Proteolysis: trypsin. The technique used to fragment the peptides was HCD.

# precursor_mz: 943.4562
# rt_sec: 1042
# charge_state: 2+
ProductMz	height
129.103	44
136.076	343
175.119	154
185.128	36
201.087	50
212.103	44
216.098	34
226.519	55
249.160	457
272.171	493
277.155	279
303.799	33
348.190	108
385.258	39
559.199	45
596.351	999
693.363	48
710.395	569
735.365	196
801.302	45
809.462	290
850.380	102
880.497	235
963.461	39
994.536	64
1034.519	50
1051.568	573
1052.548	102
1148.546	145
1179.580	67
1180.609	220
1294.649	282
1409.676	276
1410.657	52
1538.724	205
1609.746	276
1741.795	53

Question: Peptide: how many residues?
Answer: Its length is 17 residues.

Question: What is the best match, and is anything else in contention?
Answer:
* YIAEDNEGNAVNPNLPR, 99%

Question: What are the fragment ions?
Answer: 596.351 is y5; 1051.568 is y10; 710.395 is y6; 272.171 is y2; 249.160 is a2; 136.076 is immonium Y; 809.462 is y7; 1294.649 is y12; 277.155 is b2; 1609.746 is y15; 1409.676 is y13; 880.497 is y8; 1180.609 is y11; 1538.724 is y14; 175.119 is y1; 348.190 is b3; 994.536 is y9; 201.087 is AE internal; 693.363 is y6-NH3; 212.103 is NP internal; 385.258 is y3; 185.128 is IA internal

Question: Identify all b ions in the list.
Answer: b2 and b3.